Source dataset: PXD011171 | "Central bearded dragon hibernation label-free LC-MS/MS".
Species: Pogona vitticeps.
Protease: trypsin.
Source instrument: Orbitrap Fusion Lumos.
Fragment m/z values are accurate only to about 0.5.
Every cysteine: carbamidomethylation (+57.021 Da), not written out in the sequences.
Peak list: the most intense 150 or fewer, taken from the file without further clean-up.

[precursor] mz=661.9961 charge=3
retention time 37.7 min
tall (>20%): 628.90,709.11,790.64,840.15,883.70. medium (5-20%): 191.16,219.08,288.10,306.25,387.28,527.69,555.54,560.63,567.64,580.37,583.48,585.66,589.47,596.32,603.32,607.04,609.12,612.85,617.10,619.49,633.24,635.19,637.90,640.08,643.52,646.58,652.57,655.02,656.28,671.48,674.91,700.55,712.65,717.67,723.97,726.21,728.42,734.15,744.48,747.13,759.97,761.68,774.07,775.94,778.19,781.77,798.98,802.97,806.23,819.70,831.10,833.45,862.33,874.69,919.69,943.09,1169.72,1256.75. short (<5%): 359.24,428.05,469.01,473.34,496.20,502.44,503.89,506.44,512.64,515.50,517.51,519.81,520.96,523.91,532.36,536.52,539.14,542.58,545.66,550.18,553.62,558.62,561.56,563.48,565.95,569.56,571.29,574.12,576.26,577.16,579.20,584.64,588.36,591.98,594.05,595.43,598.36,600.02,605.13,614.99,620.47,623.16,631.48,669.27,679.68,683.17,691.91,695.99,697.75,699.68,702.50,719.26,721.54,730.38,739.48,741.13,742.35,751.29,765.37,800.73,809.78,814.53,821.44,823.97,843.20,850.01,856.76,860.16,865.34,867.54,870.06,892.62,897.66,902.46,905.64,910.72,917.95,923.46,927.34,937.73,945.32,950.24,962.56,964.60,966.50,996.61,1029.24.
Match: SMSVYCSPAKASRAAVGNK (confident, 99%)
Elemental formula: C82H138N26O27S2
Bonds covered: 7 of 18
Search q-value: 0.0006
Protein match: Calcium-transporting ATPase (ATP2A1, A0ABM5GSL3)
Taxon: Pogona vitticeps
Stretches of unproven order: P8-K19
Peak identities:
| m/z | ion |
|---|---|
| 191.16 | a2+ |
| 219.08 | b2+ |
| 527.69 | y15+++ or y11-H2O++ |
| 585.66 | y12++ |
| 589.47 | y17+++ |
| 628.90 | y13++ |
| 633.24 | y18+++ |
| 656.28 | parent-H2O+++ |
| 709.11 | y14++ |
| 728.42 | b6+ |
| 781.77 | y15-H2O++ or y15-NH3++ |
| 790.64 | y15++ |
| 840.15 | y16++ |
| 874.69 | y17-H2O++ |
| 883.70 | y17++ |
| 1169.72 | y12+ |
| 1256.75 | y13+ |